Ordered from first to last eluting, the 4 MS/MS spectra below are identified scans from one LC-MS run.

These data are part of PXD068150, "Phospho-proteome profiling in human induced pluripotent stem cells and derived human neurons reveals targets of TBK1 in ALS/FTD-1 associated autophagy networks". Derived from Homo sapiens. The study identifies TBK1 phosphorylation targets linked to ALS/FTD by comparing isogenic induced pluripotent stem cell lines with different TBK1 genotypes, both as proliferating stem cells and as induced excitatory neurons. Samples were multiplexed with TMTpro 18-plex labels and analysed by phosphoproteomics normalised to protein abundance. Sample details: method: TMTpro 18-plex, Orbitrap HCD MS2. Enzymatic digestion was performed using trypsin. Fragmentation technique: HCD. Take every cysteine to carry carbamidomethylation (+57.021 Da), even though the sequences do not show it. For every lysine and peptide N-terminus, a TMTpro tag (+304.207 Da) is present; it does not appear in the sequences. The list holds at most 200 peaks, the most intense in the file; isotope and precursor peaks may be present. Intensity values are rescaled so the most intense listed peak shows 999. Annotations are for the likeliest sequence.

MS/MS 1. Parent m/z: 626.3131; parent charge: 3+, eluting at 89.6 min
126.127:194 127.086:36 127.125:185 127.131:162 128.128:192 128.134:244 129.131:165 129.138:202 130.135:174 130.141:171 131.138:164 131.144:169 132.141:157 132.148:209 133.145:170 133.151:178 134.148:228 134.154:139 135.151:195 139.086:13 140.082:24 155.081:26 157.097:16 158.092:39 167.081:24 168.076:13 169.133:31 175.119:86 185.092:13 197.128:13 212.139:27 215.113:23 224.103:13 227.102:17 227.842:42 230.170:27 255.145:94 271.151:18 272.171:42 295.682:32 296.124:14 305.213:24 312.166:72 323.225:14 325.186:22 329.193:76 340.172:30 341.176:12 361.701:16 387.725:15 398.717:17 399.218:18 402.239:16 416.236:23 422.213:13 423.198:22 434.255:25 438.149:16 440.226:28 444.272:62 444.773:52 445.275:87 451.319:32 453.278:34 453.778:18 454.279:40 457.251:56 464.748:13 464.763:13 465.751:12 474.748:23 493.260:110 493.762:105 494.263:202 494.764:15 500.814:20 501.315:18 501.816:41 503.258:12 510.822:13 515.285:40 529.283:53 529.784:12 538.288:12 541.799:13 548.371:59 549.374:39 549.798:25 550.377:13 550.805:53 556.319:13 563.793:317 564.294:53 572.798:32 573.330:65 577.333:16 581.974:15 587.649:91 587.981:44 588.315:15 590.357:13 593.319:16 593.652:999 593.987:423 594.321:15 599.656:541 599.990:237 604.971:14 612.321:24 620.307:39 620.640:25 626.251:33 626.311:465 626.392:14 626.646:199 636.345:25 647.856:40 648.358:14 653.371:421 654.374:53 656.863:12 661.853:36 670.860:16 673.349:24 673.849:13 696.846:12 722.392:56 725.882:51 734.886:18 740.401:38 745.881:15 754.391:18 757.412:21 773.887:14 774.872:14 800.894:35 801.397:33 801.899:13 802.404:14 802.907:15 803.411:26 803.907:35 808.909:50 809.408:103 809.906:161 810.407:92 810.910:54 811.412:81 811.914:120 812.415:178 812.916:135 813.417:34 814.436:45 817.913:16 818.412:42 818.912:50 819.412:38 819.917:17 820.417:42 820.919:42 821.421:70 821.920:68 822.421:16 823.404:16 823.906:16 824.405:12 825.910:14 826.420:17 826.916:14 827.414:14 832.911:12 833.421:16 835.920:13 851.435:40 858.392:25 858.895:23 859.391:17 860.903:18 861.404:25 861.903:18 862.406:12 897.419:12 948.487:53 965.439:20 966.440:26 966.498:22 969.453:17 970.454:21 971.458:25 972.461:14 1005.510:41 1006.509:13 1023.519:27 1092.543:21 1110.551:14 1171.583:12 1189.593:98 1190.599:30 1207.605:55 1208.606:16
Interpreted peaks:
- y1, 175.119
- y2, 272.171
- y3, 329.193
- y4, 457.251
- y5, 556.319
- y6, 653.371
- b1, 434.255
- b2, 590.357
- b2^2, 295.682
- b4^2, 387.725
- b5^2, 416.236
- b6^2, 464.763
- b7^2, 529.283
- b11^2, 774.872
- y1-NH3, 158.092
- y2-NH3, 255.145
- y3-NH3, 312.166
- y4-NH3, 440.226
- y6-NH3, 636.345
- y7-H3PO4, 722.392
- y7-H3PO4^2, 361.701
- y8-H3PO4, 851.435
- y9-H3PO4, 948.487
- y9-H3PO4^2, 474.748
- y10-H3PO4, 1005.510
- y10-H3PO4^2, 503.258
- y11-H3PO4, 1092.543
- y12-H3PO4, 1189.593
- y13-H3PO4^2, 673.349
- b2-NH3, 573.330
- b4-NH3, 757.412
- b5-NH3, 814.436
- b8-H3PO4^2, 563.793
- b9-H3PO4^2, 612.321
- b10-H3PO4^2, 661.853
- b11-H3PO4^2, 725.882
- b12-H3PO4^2, 754.391
- precursor-H3PO4^3, 593.652
- precursor-H2O^3, 620.307
- precursor^3, 626.311
- GP-CO internal, 127.086
- GP internal, 155.081
- PS-CO internal, 157.097
- PS-H2O internal, 167.081
- PV-CO internal, 169.133
- PS internal, 185.092
- PV internal, 197.128
- PE internal, 227.102
- PVQ internal, 325.186
- cleaved tag, 305.213
- reporter, 126.127
- reporter, 127.125
- reporter, 127.131
- reporter, 128.128
- reporter, 128.134
- reporter, 129.131
- reporter, 129.138
- reporter, 130.135
- reporter, 130.141
- reporter, 131.138
- reporter, 131.144
- reporter, 132.141
- reporter, 132.148
- reporter, 133.145
- reporter, 133.151
- reporter, 134.148
- reporter, 134.154
- reporter, 135.151
- b7^2+i, 529.784
- b8-H3PO4^2+i, 564.294
- precursor-H3PO4^3+i, 593.987
- precursor-H3PO4^3+2i, 594.321
- precursor-H2O^3+i, 620.640
- precursor^3+i, 626.646
- y6+i, 654.374
- y13-H3PO4^2+i, 673.849
- y10-H3PO4+i, 1006.509
- y12-H3PO4+i, 1190.599
Interpretation: ERPSGPES(ph)PVQGPR, probability 0.99
Theoretical neutral mass: 1875.9165 Da
Precursor error: +0.5 ppm
Matched intensity: 62%

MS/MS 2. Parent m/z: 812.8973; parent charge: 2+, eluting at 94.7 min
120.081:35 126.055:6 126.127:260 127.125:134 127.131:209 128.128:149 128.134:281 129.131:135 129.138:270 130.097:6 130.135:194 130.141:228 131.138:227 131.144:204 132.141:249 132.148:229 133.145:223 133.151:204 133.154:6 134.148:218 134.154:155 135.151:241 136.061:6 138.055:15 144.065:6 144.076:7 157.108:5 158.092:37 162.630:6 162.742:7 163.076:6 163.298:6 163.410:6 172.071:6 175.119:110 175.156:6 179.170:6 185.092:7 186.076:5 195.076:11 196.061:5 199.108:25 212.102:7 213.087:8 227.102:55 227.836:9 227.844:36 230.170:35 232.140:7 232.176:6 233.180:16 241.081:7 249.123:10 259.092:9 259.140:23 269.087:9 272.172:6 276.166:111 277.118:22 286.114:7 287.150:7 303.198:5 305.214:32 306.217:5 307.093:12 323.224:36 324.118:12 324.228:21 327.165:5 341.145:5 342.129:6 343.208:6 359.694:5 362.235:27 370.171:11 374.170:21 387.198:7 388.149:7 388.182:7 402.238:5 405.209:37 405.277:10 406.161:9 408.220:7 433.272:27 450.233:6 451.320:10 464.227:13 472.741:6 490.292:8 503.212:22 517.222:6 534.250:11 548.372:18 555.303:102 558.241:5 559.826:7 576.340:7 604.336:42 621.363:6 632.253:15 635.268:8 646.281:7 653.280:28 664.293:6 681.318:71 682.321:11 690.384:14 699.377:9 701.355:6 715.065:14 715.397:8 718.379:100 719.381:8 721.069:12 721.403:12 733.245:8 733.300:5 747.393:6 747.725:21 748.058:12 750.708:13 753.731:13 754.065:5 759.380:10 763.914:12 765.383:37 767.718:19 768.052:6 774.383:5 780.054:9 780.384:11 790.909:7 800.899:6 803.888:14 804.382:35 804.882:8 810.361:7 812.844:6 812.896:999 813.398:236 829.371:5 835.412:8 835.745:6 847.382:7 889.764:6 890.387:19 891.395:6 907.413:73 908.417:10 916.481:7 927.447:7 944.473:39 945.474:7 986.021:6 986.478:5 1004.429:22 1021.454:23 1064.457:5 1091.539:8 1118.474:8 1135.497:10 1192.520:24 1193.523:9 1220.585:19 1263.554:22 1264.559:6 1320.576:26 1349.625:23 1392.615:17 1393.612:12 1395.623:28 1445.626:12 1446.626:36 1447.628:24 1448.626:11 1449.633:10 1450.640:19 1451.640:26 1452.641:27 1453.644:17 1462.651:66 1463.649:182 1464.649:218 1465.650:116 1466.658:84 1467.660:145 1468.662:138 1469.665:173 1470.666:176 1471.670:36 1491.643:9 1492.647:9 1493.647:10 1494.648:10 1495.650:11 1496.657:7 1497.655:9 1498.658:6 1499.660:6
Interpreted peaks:
- y1, 175.119
- y2, 276.166
- y3, 405.209
- y4, 534.250
- y5, 681.318
- y6, 810.361
- y7, 907.413
- y8, 1021.454
- y9, 1135.497
- y10, 1192.520
- y11, 1263.554
- b1, 362.235
- b2, 433.272
- b3, 490.292
- b4, 604.336
- b5, 718.379
- b7, 944.473
- b8, 1091.539
- b9, 1220.585
- b10, 1349.625
- y1-H2O, 157.108
- y1-NH3, 158.092
- y2-NH3, 259.140
- y3-H2O, 387.198
- y3-NH3, 388.182
- y4-NH3, 517.222
- y5-NH3, 664.293
- y7-NH3, 890.387
- y8-NH3, 1004.429
- y9-NH3, 1118.474
- b5-NH3, 701.355
- b7-NH3, 927.447
- a2, 405.277
- a4, 576.340
- a5, 690.384
- a7, 916.481
- precursor-H2O^2, 803.888
- precursor-NH3^2, 804.382
- precursor^2, 812.896
- GNN internal, 286.114
- NPE internal, 341.145
- PEF internal, 374.170
- EFE-H2O internal, 388.149
- EFE internal, 406.161
- PEFE internal, 503.212
- PEFEE internal, 632.253
- PEFEET internal, 733.300
- immonium F, 120.081
- cleaved tag, 305.214
- reporter, 126.127
- reporter, 127.125
- reporter, 127.131
- reporter, 128.128
- reporter, 128.134
- reporter, 129.131
- reporter, 129.138
- reporter, 130.135
- reporter, 130.141
- reporter, 131.138
- reporter, 131.144
- reporter, 132.141
- reporter, 132.148
- reporter, 133.145
- reporter, 133.151
- reporter, 133.154
- reporter, 134.148
- reporter, 134.154
- reporter, 135.151
- cleaved tag+i, 306.217
- y5+i, 682.321
- b5+i, 719.381
- precursor-NH3^2+i, 804.882
- precursor^2+i, 813.398
- y7-NH3+i, 891.395
- y7+i, 908.417
- b7+i, 945.474
- y10+i, 1193.523
- y11+i, 1264.559
Interpretation: GAGNNPEFEETR, probability 0.99
Theoretical neutral mass: 1623.7814 Da
Precursor error: -0.8 ppm
Matched intensity: 70%

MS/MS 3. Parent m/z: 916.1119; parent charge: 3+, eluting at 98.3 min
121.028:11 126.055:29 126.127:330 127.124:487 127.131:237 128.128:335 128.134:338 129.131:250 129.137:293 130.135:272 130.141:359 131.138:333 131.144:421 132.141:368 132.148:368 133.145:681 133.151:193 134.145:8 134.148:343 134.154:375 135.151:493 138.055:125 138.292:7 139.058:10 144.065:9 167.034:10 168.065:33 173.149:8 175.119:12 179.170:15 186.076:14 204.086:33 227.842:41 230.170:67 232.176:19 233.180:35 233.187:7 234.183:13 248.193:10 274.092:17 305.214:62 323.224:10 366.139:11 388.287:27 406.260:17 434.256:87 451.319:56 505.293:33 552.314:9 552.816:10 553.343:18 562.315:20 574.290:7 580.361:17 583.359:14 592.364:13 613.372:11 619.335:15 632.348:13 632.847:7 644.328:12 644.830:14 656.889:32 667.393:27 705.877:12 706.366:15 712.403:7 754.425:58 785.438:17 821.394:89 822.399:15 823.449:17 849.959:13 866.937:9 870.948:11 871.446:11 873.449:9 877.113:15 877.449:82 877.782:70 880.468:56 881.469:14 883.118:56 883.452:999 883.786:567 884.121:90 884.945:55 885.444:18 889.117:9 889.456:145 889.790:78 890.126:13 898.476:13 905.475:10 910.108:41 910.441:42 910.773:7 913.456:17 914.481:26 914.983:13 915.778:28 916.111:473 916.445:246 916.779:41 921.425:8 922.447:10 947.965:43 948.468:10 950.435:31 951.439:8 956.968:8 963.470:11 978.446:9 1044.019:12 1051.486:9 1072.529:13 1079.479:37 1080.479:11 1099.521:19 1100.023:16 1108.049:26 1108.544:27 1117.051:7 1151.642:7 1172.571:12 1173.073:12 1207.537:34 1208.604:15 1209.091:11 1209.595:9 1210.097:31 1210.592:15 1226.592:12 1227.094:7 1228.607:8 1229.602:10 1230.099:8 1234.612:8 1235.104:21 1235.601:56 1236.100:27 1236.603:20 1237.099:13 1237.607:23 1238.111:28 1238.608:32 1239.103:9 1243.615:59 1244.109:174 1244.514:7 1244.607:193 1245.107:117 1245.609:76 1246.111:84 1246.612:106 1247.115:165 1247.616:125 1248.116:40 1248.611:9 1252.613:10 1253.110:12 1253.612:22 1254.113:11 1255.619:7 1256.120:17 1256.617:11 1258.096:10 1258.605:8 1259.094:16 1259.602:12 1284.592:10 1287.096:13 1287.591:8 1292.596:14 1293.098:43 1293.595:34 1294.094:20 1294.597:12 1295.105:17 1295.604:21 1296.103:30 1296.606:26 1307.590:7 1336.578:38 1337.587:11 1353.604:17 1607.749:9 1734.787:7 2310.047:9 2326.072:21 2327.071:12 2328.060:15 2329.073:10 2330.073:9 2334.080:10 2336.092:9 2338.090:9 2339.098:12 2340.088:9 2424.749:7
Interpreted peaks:
- y1, 451.319
- y2, 580.361
- y3, 667.393
- y4, 754.425
- y5, 921.425
- y6, 978.446
- y7^2, 705.877
- y11^2, 963.470
- b1, 434.256
- b2, 505.293
- b3, 562.315
- b4, 619.335
- b5, 706.366
- b6, 821.394
- b7, 950.435
- b8, 1079.479
- b9, 1207.537
- b10, 1336.578
- b11^2, 884.945
- b12^2, 913.456
- y5-H3PO4, 823.449
- y6-H3PO4, 880.468
- y7-H3PO4^2, 656.889
- y9-H3PO4^2, 785.438
- y10-H3PO4^2, 849.959
- y11-H3PO4^2, 914.481
- y14-H3PO4^2, 1044.019
- y15-H3PO4^2, 1072.529
- y16-H3PO4^2, 1108.049
- b13-H3PO4^2, 947.965
- b16-H3PO4^2, 1099.521
- a1, 406.260
- a7, 922.447
- a8, 1051.486
- precursor-H3PO4^3, 883.452
- precursor-H2O^3, 910.108
- precursor^3, 916.111
- cleaved tag, 305.214
- reporter, 126.127
- reporter, 127.124
- reporter, 127.131
- reporter, 128.128
- reporter, 128.134
- reporter, 129.131
- reporter, 129.137
- reporter, 130.135
- reporter, 130.141
- reporter, 131.138
- reporter, 131.144
- reporter, 132.141
- reporter, 132.148
- reporter, 133.145
- reporter, 133.151
- reporter, 134.145
- reporter, 134.148
- reporter, 134.154
- reporter, 135.151
- b6+i, 822.399
- y6-H3PO4+i, 881.469
- precursor-H3PO4^3+i, 883.786
- precursor-H3PO4^3+2i, 884.121
- b11^2+i, 885.444
- precursor-H2O^3+i, 910.441
- precursor-H2O^3+2i, 910.773
- y11-H3PO4^2+i, 914.983
- precursor^3+i, 916.445
- precursor^3+2i, 916.779
- b13-H3PO4^2+i, 948.468
- b7+i, 951.439
- b8+i, 1080.479
- b16-H3PO4^2+i, 1100.023
- y16-H3PO4^2+i, 1108.544
- b10+i, 1337.587
Interpretation: EAGGSDEEQEKGS(ph)SSEK, probability 0.99
Theoretical neutral mass: 2745.3164 Da
Precursor error: -0.9 ppm
Matched intensity: 75%

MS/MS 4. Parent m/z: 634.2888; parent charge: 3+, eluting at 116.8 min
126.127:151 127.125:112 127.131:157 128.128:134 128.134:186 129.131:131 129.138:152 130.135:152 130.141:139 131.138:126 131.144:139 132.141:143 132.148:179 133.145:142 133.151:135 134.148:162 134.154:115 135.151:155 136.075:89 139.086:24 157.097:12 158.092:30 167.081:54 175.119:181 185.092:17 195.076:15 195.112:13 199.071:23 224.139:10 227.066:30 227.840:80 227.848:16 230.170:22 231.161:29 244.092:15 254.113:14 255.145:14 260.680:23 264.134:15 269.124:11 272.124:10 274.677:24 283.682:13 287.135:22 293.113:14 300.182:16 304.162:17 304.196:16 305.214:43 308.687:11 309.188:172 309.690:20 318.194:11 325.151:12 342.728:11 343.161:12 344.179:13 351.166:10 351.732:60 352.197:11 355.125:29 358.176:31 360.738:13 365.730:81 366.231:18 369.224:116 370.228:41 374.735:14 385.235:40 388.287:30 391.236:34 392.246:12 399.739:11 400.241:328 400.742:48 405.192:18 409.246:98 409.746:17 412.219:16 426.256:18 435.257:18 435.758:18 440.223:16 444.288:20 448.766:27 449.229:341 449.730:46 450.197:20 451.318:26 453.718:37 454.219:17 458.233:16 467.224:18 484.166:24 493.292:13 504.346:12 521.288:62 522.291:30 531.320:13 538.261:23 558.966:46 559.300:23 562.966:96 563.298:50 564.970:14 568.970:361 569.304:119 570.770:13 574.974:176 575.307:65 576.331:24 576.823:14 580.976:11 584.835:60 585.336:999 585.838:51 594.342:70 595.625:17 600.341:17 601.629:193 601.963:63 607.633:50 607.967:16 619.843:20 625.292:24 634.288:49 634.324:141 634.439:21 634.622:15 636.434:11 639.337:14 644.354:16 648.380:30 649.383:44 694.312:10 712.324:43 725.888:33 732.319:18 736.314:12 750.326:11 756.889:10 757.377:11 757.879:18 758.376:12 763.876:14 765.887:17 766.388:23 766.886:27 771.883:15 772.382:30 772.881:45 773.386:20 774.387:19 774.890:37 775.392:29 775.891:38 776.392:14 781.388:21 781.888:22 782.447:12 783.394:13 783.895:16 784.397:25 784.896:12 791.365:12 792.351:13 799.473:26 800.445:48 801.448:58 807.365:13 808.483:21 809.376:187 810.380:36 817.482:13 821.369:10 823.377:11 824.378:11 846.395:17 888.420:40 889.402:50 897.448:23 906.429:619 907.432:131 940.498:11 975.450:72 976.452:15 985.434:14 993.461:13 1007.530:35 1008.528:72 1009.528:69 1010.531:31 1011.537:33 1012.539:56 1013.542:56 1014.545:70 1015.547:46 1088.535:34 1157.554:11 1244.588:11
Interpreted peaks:
- y1, 175.119
- y2, 304.162
- y3, 467.224
- y4, 538.261
- y5, 625.292
- y6, 712.324
- y7, 809.376
- y7^2, 405.192
- y8, 906.429
- y8^2, 453.718
- b1^2, 231.161
- b2^2, 274.677
- b3^2, 358.176
- y1-NH3, 158.092
- y2-NH3, 287.135
- y3-NH3, 450.197
- y6-H2O, 694.312
- y7-H2O, 791.365
- y7-NH3, 792.351
- y8-H2O, 888.420
- y8-NH3, 889.402
- y9-H3PO4, 975.450
- y10-H3PO4, 1088.535
- b2-NH3, 531.320
- b3-H3PO4^2, 309.188
- b4-H3PO4^2, 365.730
- b5-H3PO4, 897.448
- b5-H3PO4^2, 449.229
- precursor-H3PO4^3, 601.629
- precursor^3, 634.288
- PSS-H2O internal, 254.113
- PSS internal, 272.124
- PSSA internal, 343.161
- immonium Y, 136.075
- cleaved tag, 305.214
- reporter, 126.127
- reporter, 127.125
- reporter, 127.131
- reporter, 128.128
- reporter, 128.134
- reporter, 129.131
- reporter, 129.138
- reporter, 130.135
- reporter, 130.141
- reporter, 131.138
- reporter, 131.144
- reporter, 132.141
- reporter, 132.148
- reporter, 133.145
- reporter, 133.151
- reporter, 134.148
- reporter, 134.154
- reporter, 135.151
- b3-H3PO4^2+i, 309.690
- b4-H3PO4^2+i, 366.231
- b5-H3PO4^2+i, 449.730
- y8^2+i, 454.219
- precursor-H3PO4^3+i, 601.963
- precursor^3+i, 634.622
- y7+i, 810.380
- y8+i, 907.432
- y9-H3PO4+i, 976.452
Interpretation: RSS(ph)LS(ph)PPSSAYER, probability 0.85; RS(ph)SLS(ph)PPSSAYER, probability 0.10
Theoretical neutral mass: 1899.8454 Da
Precursor error: -0.4 ppm
Matched intensity: 50%